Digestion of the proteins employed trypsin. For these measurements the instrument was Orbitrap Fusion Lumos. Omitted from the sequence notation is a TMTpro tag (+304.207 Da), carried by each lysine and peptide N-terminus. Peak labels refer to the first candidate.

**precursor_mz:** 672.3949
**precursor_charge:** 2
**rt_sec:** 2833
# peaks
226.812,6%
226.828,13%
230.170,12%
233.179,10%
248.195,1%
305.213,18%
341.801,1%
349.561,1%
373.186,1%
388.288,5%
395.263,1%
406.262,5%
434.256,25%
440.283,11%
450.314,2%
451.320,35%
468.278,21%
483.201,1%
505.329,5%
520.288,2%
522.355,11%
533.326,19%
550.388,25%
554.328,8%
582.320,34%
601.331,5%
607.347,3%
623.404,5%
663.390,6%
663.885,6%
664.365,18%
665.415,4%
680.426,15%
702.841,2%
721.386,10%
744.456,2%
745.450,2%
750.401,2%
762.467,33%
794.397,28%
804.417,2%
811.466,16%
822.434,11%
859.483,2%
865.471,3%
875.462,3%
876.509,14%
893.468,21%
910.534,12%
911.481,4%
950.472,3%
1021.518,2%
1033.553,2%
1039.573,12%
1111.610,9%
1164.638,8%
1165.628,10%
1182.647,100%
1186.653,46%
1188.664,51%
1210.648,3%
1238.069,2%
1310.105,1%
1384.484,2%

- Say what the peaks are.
  451.32 [y1 +K], 522.36 [y2 +A], 623.40 [y3 +T], 680.43 [y4 +G], 811.47 [y5 +M], 910.53 [y6 +V], 434.26 [b1 +E], 533.33 [b2 +V], 664.37 [b3 +M], 721.39 [b4 +G], 822.43 [b5 +T], 893.47 [b6 +A], 804.42 [b5-H2O], 875.46 [b6-H2O], 406.26 [a1], 505.33 [a2], 865.47 [a6], 663.39 [precursor-H2O^2+], 663.89 [precursor-NH3^2+], 305.21 [whole tag]

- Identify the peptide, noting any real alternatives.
  1. EVMGTAK, secure